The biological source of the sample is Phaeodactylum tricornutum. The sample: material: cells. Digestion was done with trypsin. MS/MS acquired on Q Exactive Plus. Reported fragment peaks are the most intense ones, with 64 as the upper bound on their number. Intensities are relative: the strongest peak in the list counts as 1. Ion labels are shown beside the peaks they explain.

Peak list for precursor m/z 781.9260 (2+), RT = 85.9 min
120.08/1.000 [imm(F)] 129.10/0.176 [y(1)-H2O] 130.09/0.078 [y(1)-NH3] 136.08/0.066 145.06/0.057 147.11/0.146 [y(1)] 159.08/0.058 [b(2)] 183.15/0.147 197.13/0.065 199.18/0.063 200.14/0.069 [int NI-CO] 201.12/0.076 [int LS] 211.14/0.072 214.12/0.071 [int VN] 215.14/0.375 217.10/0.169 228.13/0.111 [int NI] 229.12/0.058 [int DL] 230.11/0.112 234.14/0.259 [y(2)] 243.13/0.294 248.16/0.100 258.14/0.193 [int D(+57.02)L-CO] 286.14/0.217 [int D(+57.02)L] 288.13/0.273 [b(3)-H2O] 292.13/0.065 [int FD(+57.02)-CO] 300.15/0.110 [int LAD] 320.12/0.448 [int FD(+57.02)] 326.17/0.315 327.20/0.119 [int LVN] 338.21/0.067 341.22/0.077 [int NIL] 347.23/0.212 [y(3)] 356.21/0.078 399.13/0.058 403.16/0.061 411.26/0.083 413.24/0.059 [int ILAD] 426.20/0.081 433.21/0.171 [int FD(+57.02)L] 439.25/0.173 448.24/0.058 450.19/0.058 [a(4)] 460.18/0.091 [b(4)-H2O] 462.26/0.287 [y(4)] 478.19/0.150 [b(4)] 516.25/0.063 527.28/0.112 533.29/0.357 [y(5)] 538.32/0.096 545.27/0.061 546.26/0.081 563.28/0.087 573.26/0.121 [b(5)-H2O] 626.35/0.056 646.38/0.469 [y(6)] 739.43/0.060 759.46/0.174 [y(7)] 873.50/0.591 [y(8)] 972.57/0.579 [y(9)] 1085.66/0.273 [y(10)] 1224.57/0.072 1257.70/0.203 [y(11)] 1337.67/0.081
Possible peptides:
1. GTFD(+57.02)LVNILADLSK [fairly high]
Modifications: carbamidomethylation on D4
Elemental formula: C70H115N17O23
Error: +1.5 ppm
Share of listed intensity explained: 69%
From protein: Phosphoglycerate kinase (PGK1, Q9M7P7)
Protein's organism: Phaeodactylum tricornutum
Order not fixed by the main ion series: G1-T2